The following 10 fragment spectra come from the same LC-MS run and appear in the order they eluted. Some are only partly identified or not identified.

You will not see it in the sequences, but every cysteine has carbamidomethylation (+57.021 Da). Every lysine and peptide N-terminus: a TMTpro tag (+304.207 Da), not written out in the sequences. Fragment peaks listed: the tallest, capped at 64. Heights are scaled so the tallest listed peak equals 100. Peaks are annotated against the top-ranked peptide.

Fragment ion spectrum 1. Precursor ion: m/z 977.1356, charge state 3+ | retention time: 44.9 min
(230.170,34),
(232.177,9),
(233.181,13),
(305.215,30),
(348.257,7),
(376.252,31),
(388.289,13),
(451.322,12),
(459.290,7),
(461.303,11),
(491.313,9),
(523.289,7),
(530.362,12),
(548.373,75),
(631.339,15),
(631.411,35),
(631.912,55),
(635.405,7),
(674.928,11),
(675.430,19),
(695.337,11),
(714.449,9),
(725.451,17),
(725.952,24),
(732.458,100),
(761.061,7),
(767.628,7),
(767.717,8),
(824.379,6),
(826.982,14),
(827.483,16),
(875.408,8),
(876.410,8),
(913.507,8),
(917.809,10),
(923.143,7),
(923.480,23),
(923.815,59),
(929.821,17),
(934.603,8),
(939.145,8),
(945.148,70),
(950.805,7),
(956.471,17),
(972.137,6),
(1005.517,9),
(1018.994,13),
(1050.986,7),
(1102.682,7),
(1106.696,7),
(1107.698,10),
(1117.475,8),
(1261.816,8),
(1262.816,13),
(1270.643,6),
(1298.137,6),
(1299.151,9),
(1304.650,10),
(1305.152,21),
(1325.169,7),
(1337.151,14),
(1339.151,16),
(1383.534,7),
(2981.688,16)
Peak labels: 451.322: y1; 548.373: y2; 635.405: y3; 732.458: y4; 1261.816: y6; 631.411: y6++; 674.928: y7++; 725.451: y8++; 376.252: b1; 523.289: b2; 695.337: b4; 824.379: b5; 530.362: y2-H2O; 714.449: y4-H2O; 459.290: b2-CH4SO; 631.339: b4-CH4SO; 875.408: b6-CH4SO; 348.257: a1; 305.215: intact tag; 725.952: y8++ isotope; 876.410: b6-CH4SO isotope
Best candidate: AM[Oxidation]GDEDS[Phospho]GDSDTSPKPSPK, 80%; else AM[Oxidation]GDEDSGDS[Phospho]DTSPKPSPK, 15%

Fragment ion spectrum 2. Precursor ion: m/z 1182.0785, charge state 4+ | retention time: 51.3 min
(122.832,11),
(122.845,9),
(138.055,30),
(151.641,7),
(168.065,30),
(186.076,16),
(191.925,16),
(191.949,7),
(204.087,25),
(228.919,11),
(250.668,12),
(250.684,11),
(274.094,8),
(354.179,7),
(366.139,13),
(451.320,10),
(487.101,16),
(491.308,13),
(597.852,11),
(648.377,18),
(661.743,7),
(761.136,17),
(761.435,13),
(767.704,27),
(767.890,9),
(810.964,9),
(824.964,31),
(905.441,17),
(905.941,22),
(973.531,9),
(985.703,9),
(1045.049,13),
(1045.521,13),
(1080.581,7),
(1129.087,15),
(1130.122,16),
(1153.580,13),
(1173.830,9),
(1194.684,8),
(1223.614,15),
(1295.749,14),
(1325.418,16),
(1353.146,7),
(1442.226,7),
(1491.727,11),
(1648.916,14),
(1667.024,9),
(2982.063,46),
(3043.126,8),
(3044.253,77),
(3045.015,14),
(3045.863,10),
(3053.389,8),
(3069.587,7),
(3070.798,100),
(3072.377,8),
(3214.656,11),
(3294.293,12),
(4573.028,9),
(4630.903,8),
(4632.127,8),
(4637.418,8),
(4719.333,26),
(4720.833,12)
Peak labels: 451.320: y1; 1194.684: b5; 597.852: b5++; 1295.749: b6; 648.377: b6++; 1648.916: b9; 824.964: b9++; 973.531: b12++
Best candidate: KAQEETPQQPEAAAAVTT[Phospho]PVTPAGHS[Phospho]HPETNSNEK, 10%; else KAQEETPQQPEAAAAVTT[Phospho]PVT[Phospho]PAGHSHPETNSNEK, 10%; else KAQEETPQQPEAAAAVTTPVT[Phospho]PAGHS[Phospho]HPETNSNEK, 10%; else KAQEETPQQPEAAAAVTTPVTPAGHSHPET[Phospho]NS[Phospho]NEK, 5%; else other, 65%

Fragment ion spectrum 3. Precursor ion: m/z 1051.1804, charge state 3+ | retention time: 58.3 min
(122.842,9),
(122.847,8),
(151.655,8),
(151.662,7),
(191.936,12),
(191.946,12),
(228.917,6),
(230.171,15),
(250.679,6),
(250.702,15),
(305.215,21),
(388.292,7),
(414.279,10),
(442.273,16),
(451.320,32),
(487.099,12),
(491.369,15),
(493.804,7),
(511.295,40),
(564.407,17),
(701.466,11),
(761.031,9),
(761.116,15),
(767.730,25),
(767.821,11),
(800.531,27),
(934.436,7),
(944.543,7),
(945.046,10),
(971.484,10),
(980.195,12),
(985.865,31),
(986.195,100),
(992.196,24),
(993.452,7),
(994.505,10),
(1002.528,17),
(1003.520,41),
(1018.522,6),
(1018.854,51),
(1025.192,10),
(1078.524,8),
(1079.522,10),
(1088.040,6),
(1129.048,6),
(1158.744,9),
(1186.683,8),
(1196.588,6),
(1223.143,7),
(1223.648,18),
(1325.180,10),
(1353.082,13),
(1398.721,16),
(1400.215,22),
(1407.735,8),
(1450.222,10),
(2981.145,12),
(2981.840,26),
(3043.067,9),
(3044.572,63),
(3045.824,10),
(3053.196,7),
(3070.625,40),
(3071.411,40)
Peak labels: 451.320: y1; 564.407: y2; 701.466: y3; 800.531: y4; 493.804: y6++; 1186.683: y8; 442.273: b1; 944.543: y12-H3PO4++; 1223.143: y17-H3PO4++; 511.295: b2-H3PO4; 934.436: b11-H3PO4++; 414.279: a1; 1018.522: p-H3PO4+++; 305.215: intact tag; 945.046: y12-H3PO4++ isotope; 1223.648: y17-H3PO4++ isotope
Best candidate: HS[Phospho]PTEDDES[Phospho]AKAEADVHLK, 85%; else HS[Phospho]PT[Phospho]EDDESAKAEADVHLK, 10%

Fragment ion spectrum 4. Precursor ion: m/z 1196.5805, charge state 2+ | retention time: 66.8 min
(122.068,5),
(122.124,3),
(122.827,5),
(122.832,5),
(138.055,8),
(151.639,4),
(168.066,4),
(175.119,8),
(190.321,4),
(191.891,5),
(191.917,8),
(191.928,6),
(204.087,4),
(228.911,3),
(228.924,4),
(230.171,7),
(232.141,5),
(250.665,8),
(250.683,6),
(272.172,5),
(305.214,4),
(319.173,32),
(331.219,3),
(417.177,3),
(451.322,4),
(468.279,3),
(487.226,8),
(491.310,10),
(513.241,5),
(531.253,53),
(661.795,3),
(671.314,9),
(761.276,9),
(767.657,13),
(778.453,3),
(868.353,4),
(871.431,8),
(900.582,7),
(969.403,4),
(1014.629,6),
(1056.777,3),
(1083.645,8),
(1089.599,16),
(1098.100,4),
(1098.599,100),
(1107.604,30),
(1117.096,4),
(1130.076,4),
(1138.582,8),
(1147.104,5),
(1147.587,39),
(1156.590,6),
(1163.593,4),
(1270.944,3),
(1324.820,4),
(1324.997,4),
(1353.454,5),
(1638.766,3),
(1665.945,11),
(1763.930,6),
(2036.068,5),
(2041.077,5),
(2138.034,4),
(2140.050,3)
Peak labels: 175.119: y1; 232.141: y2; 319.173: y3; 531.253: y5; 868.353: y8; 969.403: y9; 468.279: b1; 900.582: b2; 1014.629: b3; 417.177: y4-NH3; 513.241: y5-H2O; 671.314: y7-H3PO4; 871.431: y9-H3PO4; 1083.645: b4-H3PO4; 1763.930: b10-H3PO4; 1147.587: p-H3PO4++; 305.214: intact tag
Best candidate: YKNS[Phospho]LETVGT[Phospho]PDSGR, 99%

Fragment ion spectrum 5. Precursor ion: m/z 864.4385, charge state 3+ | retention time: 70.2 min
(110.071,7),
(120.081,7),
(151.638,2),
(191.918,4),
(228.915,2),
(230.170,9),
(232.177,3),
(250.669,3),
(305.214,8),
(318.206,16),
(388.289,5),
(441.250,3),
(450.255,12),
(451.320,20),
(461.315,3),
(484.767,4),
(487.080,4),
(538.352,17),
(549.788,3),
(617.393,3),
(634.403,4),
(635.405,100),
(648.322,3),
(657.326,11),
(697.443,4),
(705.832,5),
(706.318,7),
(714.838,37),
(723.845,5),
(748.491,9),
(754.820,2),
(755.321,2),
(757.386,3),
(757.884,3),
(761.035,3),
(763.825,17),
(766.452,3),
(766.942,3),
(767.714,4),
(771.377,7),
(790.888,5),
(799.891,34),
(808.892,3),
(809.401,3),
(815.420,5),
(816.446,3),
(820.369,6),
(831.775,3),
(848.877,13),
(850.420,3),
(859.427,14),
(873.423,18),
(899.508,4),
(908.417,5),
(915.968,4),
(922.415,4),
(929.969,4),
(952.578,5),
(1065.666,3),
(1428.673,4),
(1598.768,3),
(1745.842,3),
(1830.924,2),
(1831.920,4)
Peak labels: 451.320: y1; 538.352: y2; 635.405: y3; 318.206: y3++; 748.491: y4; 952.578: y6; 1065.666: y7; 461.315: b1; 697.443: b3; 899.508: b5; 450.255: b5++; 706.318: b9++; 763.825: b10++; 820.369: b11++; 848.877: b12++; 922.415: b13++; 617.393: y3-H2O; 441.250: b5-H2O++; 484.767: b6-H3PO4++; 657.326: b9-H3PO4++; 1428.673: b10-H3PO4; 714.838: b10-H3PO4++; 754.820: b10-H2O++; 771.377: b11-H3PO4++; 1598.768: b12-H3PO4; 799.891: b12-H3PO4++; 1745.842: b13-H3PO4; 873.423: b13-H3PO4++; 929.969: b14-H3PO4++; 831.775: p-H3PO4+++; 110.071: imm. H; 120.081: imm. F; 305.214: intact tag; 755.321: b10-H2O++ isotope
Best candidate: RVHSDS[Phospho]ETDDIGFIPSK, 95%

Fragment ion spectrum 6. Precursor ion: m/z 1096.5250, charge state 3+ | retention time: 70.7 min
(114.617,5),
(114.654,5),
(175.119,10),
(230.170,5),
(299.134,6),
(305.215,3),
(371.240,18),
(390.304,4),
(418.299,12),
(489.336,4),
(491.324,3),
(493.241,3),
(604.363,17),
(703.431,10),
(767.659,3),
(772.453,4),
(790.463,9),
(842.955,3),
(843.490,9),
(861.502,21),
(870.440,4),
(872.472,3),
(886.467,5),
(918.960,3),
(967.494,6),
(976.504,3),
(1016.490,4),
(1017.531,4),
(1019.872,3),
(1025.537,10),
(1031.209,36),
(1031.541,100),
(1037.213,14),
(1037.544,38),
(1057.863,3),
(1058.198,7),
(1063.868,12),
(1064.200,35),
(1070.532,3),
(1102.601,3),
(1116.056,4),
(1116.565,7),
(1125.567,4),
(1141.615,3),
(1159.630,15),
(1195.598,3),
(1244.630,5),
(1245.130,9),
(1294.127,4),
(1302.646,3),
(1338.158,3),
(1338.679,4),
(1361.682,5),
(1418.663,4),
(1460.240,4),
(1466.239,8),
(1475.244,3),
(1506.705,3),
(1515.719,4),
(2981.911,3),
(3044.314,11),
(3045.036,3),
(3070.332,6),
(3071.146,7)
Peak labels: 175.119: y1; 371.240: y3; 418.299: b1; 489.336: b2; 604.363: b3; 703.431: b4; 790.463: b5; 861.502: b6; 1102.601: b9; 1159.630: b10; 842.955: b15++; 886.467: b16++; 1418.663: y13-H3PO4; 772.453: b5-H2O; 843.490: b6-H2O; 1141.615: b10-H2O; 1338.158: b24-H2O++; 390.304: a1; 1063.868: p-H3PO4+++; 299.134: int PSGG; 493.241: int PSGGPP; 305.215: intact tag; 1064.200: p-H3PO4+++ isotope
Best candidate: LADVSAPSGGPPPPHSPYSGPPS[Phospho]RGS[Phospho]PVR, 25%; else LADVSAPSGGPPPPHSPYS[Phospho]GPPSRGS[Phospho]PVR, 20%; else LADVSAPSGGPPPPHS[Phospho]PYSGPPSRGS[Phospho]PVR, 10%; else LADVSAPSGGPPPPHSPY[Phospho]SGPPSRGS[Phospho]PVR, 10%; else other, 35%

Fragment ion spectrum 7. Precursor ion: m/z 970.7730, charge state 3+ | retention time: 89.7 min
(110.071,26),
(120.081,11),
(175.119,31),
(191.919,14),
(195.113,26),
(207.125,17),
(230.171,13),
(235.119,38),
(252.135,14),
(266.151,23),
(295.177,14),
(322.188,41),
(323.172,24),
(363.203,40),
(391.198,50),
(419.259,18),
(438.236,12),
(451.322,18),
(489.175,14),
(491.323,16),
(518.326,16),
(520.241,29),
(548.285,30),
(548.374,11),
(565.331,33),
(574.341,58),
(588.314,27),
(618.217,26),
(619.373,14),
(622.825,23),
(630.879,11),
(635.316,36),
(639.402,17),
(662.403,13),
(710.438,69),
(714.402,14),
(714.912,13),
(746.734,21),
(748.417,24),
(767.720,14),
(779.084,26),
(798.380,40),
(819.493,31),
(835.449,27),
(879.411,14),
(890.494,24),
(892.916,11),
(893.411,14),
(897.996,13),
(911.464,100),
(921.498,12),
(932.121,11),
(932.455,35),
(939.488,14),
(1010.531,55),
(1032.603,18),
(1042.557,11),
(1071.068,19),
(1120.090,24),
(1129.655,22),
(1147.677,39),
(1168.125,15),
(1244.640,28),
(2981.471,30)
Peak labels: 175.119: y1; 322.188: y2; 548.285: y4; 635.316: y5; 798.380: y6; 911.464: y7; 1010.531: y8; 1244.640: y10; 622.825: y10++; 419.259: b1; 518.326: b2; 619.373: b3; 748.417: b4; 835.449: b5; 110.071: imm. H; 120.081: imm. F
Best candidate: NVTESS[Phospho]SFSGGDNPHVLYSPEFR, 50%; else NVTESSS[Phospho]FSGGDNPHVLYSPEFR, 30%; else NVTESSSFS[Phospho]GGDNPHVLYSPEFR, 5%; else other, 15%

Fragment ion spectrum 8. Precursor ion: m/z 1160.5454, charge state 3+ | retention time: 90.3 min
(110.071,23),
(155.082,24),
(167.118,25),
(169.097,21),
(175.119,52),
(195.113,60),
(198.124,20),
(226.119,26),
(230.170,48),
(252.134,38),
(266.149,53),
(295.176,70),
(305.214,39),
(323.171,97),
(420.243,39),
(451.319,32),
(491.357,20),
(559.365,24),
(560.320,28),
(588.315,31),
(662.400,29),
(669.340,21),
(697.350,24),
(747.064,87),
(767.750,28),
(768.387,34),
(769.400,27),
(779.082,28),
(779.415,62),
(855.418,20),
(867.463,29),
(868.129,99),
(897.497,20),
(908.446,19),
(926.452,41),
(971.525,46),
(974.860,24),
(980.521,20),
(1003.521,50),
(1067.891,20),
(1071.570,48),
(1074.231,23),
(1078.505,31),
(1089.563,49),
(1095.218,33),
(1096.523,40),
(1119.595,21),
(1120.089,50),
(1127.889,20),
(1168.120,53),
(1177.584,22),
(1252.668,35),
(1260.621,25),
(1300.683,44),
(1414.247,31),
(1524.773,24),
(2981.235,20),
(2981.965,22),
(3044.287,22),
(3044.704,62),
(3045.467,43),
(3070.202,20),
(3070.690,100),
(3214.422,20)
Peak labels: 451.319: y1; 559.365: y4++; 1003.521: y12++; 420.243: b1; 697.350: b3; 768.387: b4; 855.418: b5; 926.452: b6; 971.525: y12-CH4SO++; 1078.505: y13-NH3++; 908.446: b6-H2O; 1096.523: b8-H3PO4; 1127.889: p-H3PO4+++; 305.214: intact tag
Best candidate: DYNASAST[Phospho]IS[Phospho]PPSSM[Oxidation]EEDKFSK, 45%; else DYNASAS[Phospho]TIS[Phospho]PPSSM[Oxidation]EEDKFSK, 40%; else other, 15%

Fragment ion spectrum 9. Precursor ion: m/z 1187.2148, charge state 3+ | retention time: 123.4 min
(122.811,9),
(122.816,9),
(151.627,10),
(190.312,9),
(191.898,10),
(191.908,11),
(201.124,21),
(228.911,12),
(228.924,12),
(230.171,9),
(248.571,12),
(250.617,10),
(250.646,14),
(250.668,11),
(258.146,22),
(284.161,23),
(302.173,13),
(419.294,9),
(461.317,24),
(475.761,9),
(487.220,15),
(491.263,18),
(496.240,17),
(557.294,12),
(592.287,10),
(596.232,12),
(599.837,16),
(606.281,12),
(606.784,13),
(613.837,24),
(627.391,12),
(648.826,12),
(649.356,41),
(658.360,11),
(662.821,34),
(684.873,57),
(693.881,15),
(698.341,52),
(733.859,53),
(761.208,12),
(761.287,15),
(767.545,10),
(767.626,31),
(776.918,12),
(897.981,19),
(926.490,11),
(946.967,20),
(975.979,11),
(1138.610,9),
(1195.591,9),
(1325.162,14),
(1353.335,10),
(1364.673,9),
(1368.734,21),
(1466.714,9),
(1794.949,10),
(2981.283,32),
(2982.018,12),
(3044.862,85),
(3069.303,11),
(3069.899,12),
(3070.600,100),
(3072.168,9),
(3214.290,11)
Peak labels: 461.317: b1; 496.240: b5++; 606.281: b7++; 662.821: b8++; 698.341: b9++; 1466.714: b10; 733.859: b10++; 946.967: b14++; 201.124: y2-H3PO4; 302.173: y3-H3PO4; 627.391: b3-H3PO4; 475.761: b6-H3PO4++; 557.294: b7-H3PO4++; 613.837: b8-H3PO4++; 649.356: b9-H3PO4++; 1368.734: b10-H3PO4; 684.873: b10-H3PO4++; 776.918: b12-H3PO4++; 1794.949: b14-H3PO4; 897.981: b14-H3PO4++; 926.490: b15-H3PO4++; 1195.591: b21-H3PO4++; 606.784: b7++ isotope
Best candidate: RPS[Phospho]HEGYLAAPSLEGPGPDGDGQM[Oxidation]QLVTS[Phospho]L, 85%; else other, 15%

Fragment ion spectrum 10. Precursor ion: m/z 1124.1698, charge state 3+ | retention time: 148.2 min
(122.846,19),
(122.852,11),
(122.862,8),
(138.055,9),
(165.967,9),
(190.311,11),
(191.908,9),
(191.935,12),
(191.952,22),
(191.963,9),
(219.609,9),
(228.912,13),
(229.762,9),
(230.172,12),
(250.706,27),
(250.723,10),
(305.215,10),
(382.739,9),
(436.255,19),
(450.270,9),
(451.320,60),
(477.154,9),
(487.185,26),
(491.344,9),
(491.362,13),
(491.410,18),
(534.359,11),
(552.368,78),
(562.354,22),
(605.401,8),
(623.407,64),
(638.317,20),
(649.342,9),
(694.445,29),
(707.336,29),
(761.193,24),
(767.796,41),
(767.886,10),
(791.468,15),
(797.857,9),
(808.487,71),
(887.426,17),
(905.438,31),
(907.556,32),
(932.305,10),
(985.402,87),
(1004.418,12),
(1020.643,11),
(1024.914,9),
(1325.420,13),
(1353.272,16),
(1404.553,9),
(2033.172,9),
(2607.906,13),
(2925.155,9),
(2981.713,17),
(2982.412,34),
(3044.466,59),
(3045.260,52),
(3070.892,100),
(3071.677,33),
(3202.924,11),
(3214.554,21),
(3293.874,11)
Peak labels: 451.320: y1; 552.368: y2; 623.407: y3; 694.445: y4; 808.487: y5; 907.556: y6; 1020.643: y7; 436.255: b1; 638.317: b3; 1404.553: b10; 534.359: y2-H2O; 605.401: y3-H2O; 791.468: y5-NH3; 707.336: b4-H3PO4; 905.438: b6-H3PO4; 985.402: b6-H2O; 305.215: intact tag
Best candidate: MSDS[Phospho]PTPCSGSS[Phospho]FEDTEALVNAATK, 35%; else MSDS[Phospho]PTPCSGS[Phospho]SFEDTEALVNAATK, 30%; else MSDS[Phospho]PTPCSGSSFEDT[Phospho]EALVNAATK, 20%; else MSDS[Phospho]PTPCS[Phospho]GSSFEDTEALVNAATK, 5%

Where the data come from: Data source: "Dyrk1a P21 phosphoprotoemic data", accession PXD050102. This one is from Mus musculus. Whole brains snap-frozen, trypsin-digested, fractionated by solid-phase extraction; phosphopeptides enriched by site-specific antibody immunoaffinity (protein A beads); LC-MS/MS on Orbitrap Fusion. Recorded for this sample: material: whole brain; time: postnatal day 21; extract: phosphopeptide immunoaffinity enrichment. Proteins were subjected to digestion with trypsin. MS/MS on Orbitrap Fusion, fragmentation by HCD.